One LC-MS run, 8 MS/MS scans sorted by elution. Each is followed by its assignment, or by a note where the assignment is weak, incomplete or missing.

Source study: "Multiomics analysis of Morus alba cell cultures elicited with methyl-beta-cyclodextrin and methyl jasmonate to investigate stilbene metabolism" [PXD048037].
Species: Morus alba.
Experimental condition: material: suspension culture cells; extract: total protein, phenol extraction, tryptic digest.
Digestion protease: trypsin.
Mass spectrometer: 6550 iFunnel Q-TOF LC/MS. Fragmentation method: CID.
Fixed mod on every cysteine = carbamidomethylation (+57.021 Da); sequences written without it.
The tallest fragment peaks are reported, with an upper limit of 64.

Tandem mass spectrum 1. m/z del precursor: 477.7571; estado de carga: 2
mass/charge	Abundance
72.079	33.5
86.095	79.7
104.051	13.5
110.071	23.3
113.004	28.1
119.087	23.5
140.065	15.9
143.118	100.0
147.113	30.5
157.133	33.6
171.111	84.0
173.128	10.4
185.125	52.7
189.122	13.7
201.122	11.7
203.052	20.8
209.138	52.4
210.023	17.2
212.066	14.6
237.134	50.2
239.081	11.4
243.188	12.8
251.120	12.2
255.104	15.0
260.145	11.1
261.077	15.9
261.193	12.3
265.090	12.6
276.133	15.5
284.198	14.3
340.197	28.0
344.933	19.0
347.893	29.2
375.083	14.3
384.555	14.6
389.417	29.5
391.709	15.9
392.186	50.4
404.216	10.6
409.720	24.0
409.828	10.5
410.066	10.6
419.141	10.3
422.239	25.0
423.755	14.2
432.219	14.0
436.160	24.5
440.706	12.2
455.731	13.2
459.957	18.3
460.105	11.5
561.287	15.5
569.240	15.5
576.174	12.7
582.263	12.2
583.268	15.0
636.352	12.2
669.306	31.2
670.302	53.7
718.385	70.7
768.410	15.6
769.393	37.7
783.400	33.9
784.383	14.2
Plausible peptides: unknown

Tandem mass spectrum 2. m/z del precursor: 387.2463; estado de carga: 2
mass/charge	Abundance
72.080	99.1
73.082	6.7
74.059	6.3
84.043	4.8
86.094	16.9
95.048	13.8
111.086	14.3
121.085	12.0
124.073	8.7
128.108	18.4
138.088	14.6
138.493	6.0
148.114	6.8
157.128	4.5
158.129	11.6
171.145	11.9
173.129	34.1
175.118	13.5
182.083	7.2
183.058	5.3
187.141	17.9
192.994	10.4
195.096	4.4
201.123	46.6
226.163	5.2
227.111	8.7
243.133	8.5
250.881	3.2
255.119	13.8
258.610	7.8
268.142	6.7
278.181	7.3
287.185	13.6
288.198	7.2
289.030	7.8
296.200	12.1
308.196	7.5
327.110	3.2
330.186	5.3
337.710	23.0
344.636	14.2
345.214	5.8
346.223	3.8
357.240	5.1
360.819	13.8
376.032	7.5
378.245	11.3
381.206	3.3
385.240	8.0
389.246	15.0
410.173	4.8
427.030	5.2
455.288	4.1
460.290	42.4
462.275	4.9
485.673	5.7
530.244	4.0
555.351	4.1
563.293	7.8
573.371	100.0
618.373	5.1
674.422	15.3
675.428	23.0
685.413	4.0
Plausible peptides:
- VTLATLR (fairly high, 85%)
Calculated monoisotopic mass: 772.4807 Da
Backbone bonds with an ion: 6 of 6
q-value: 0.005
Protein match: 3-methyl-2-oxobutanoate hydroxymethyltransferase (L484_012909, W9QRJ5)
Location: 41-47
Annotated peaks: y(5) 573.371, imm V 72.080, b(2) 201.123, y(4) 460.290, a(2) 173.129, y(6)²⁺ 337.710, imm L/I 86.094, y(6) 674.422, y(3) 389.246, y(5)²⁺ 287.185, y(1) 175.118, b(3)-H2O 296.200, prec-H2O²⁺ 378.245, b(4) 385.240, y(5)-H2O²⁺ 278.181, y(2) 288.198, imm T 74.059, y(5)-H2O 555.351

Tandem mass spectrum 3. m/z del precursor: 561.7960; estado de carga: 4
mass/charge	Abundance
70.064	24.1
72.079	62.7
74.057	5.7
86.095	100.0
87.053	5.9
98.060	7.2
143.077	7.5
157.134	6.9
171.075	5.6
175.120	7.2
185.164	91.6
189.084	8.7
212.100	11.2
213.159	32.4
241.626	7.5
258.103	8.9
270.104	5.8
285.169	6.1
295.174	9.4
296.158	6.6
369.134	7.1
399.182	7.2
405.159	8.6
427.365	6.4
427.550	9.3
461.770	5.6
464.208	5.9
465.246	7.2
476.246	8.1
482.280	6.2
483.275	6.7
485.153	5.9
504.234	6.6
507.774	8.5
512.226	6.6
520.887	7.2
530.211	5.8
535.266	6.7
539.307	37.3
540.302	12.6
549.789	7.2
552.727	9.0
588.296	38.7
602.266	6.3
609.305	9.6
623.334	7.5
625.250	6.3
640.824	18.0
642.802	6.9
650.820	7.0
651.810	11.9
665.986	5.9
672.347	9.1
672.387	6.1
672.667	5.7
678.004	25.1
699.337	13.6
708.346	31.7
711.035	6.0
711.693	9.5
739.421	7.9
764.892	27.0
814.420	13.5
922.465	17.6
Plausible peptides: none found

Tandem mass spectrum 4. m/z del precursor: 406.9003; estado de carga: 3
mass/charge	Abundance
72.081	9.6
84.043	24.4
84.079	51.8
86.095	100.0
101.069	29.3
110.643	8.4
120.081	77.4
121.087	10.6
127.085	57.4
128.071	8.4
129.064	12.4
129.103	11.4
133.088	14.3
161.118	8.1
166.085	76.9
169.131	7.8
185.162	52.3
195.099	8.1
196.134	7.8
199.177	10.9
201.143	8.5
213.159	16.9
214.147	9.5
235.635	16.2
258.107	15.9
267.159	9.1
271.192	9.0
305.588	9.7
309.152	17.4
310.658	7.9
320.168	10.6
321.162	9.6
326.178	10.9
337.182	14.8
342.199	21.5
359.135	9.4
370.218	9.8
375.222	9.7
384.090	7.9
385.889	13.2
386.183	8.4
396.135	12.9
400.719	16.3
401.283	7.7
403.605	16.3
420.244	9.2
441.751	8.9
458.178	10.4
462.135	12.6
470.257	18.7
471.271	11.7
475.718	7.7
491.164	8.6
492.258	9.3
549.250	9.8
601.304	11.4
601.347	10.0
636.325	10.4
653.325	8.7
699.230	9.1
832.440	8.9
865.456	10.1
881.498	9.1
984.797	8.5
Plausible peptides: unknown

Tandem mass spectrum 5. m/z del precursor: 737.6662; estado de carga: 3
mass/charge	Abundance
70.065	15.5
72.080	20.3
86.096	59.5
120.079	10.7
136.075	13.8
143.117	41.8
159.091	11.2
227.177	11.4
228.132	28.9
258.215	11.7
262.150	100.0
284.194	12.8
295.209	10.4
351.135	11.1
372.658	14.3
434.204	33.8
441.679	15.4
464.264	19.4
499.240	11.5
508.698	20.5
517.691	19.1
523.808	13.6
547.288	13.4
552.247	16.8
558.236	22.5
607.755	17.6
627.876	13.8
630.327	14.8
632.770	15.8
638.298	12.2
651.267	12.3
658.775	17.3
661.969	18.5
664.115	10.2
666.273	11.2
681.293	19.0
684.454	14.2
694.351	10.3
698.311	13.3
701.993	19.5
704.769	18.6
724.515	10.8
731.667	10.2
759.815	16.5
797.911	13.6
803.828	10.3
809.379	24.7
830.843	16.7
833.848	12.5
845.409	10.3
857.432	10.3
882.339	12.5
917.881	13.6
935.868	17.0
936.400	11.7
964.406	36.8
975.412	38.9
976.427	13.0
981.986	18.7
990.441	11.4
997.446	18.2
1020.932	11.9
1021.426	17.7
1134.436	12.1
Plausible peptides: none found

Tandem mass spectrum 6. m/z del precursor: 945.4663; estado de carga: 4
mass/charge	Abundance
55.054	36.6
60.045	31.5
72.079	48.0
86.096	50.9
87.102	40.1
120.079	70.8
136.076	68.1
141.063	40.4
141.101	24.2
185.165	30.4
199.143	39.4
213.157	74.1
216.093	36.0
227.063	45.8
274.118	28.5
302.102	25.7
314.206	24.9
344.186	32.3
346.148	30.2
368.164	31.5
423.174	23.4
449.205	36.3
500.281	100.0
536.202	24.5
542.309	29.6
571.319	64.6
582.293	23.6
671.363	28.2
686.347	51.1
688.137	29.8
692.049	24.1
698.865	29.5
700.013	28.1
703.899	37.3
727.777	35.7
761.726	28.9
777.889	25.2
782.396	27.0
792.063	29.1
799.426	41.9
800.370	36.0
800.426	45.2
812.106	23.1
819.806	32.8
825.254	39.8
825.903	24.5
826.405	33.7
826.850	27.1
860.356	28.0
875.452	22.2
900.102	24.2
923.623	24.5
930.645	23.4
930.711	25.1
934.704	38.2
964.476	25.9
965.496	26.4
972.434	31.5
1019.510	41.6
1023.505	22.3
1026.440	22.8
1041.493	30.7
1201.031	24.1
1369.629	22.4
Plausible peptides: no peptide assigned
Some peaks fit a peptide that may have been co-isolated: LVTVEEGFPQHGVGAEICASVVEDSFGYLDAPVER (4+), giving b(3) 314.206, y(4) 500.281, y(5) 571.319, b(6) 671.363, y(6) 686.347, y(7) 799.426, b(8) 875.452, y(9) 1019.510

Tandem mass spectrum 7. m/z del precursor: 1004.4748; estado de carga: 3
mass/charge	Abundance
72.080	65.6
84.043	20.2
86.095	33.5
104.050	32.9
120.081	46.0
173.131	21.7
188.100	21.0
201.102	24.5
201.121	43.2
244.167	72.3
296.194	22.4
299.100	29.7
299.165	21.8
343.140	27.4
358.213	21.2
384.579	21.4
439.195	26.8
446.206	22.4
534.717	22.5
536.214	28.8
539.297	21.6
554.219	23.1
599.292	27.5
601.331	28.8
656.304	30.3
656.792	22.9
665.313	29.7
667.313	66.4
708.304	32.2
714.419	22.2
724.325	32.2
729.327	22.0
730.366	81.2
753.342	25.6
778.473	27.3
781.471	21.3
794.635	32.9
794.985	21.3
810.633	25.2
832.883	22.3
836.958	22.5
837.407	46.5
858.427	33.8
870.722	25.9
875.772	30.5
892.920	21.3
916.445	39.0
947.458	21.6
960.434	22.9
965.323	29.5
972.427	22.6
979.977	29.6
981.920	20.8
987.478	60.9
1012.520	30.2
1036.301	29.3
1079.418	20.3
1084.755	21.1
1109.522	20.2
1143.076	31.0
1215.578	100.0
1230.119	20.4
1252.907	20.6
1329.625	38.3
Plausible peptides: unknown

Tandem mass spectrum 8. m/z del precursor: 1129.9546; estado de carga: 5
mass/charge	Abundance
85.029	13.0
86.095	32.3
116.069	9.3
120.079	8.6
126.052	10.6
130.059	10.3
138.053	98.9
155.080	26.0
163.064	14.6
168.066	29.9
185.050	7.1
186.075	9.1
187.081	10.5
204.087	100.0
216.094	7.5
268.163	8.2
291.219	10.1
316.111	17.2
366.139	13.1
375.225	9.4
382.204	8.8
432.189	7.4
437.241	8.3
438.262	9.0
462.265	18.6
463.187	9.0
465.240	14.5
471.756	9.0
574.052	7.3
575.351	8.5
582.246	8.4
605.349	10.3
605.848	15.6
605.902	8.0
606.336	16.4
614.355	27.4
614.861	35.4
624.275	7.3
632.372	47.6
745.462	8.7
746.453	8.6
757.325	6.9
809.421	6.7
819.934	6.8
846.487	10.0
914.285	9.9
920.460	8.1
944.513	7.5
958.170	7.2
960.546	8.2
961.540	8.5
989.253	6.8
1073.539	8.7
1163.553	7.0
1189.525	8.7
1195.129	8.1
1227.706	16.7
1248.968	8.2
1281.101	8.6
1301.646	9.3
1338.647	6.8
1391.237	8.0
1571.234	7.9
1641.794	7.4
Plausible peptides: unassigned